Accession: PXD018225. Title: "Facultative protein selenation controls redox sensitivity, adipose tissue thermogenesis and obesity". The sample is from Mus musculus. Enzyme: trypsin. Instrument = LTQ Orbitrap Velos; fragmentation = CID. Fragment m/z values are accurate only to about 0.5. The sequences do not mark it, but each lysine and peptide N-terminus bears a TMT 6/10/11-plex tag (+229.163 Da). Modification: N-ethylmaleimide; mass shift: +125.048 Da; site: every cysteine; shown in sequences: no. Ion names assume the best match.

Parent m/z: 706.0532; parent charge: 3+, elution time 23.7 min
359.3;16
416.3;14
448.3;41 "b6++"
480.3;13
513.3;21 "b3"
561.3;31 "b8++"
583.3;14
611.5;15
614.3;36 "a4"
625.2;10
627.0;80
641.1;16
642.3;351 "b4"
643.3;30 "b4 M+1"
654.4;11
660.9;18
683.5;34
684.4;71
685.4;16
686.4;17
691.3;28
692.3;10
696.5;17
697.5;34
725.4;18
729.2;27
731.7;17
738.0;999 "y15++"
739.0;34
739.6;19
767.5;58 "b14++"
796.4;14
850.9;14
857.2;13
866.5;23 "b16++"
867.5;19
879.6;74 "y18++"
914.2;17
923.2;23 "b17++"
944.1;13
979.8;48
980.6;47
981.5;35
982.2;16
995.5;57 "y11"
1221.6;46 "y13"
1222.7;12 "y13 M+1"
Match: EGPEPRPEGAAAAAPTLPR
Match confidence: very strong, 99%
Modified residues: only the fixed ones
Chemical formula: C89[13C]4H151N26[15N]O29
Calculated monoisotopic mass: 2115.1276 Da
Intensity explained: 70%
Backbone bonds with an ion: 8 of 18
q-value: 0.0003
Protein: Krueppel-like factor 13 (Klf13, Q9JJZ6)
Location: 29-47
Species: Mus musculus
Stretches of unproven order: G2-P3, P5-R6, P7-E8, G9-A14, P15-T16, P18-R19